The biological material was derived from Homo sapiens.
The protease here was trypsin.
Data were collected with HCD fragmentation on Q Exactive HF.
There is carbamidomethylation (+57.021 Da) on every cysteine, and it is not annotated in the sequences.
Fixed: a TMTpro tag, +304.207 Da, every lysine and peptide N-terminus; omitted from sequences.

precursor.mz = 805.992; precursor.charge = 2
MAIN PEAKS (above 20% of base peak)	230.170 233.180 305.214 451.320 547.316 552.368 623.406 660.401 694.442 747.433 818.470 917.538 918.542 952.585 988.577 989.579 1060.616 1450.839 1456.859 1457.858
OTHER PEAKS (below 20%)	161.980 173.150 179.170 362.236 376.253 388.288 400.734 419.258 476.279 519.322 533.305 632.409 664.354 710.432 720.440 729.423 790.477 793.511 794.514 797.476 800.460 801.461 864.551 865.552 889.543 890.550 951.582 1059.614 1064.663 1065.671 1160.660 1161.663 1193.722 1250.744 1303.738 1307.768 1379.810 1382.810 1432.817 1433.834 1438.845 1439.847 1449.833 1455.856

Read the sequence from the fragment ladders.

The neutral mass of the precursor (m/z 805.992, 2+) is 1609.969 Da.

y series | from C-terminus | start H2O + H+ (19.018):
y1 451.320: +432.302 = K(+304.21)
y2 552.368: +101.048 = T
y3 623.406: +71.038 = A
y4 694.442: +71.036 = A
y5 793.511: +99.069 = V
y6 864.551: +71.040 = A
y7 951.582: +87.031 = S
y8 1064.663: +113.081 = L/I
Step from the last y ion to MH+: 546.31 = a gap (could be N + Q, after taking off the terminal +304.21, in either order)

b series | from N-terminus | start H+ (1.007):
b1 362.236: +361.229 = G with the terminal +304.21
b2 419.258: +57.022 = G
b3 476.279: +57.021 = G
b4 547.316: +71.037 = A
b5 660.401: +113.085 = L/I
b6 747.433: +87.032 = S
b7 818.470: +71.037 = A
b8 917.538: +99.068 = V
b9 988.577: +71.039 = A
b10 1059.614: +71.037 = A
b11 1160.660: +101.046 = T
Last b ion to whole peptide (MH+, less water): 432.31 = K(+304.21)

The peptide matched here is GGGALSAVAATK; its mass is calculated as 1609.965 Da. Note that the steps do not separate L from I.

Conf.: 0.99
Fragment assignments: intact tag (305.214) | b1 (362.236) | b2 (419.258) | y1 (451.320) | b3 (476.279) | a4 (519.322) | b4 (547.316) | y2 (552.368) | y3 (623.406) | a5 (632.409) | b5 (660.401) | y4 (694.442) | b6-H2O (729.423) | b6 (747.433) | a7 (790.477) | y5 (793.511) | precursor-NH3 2+ (797.476) | b7-H2O (800.460) | b7-H2O 13C (801.461) | b7 (818.470) | y6 (864.551) | y6 13C (865.552) | a8 (889.543) | b8 (917.538) | y7 (951.582) | b9 (988.577) | b10 (1059.614) | y8 (1064.663) | b11 (1160.660)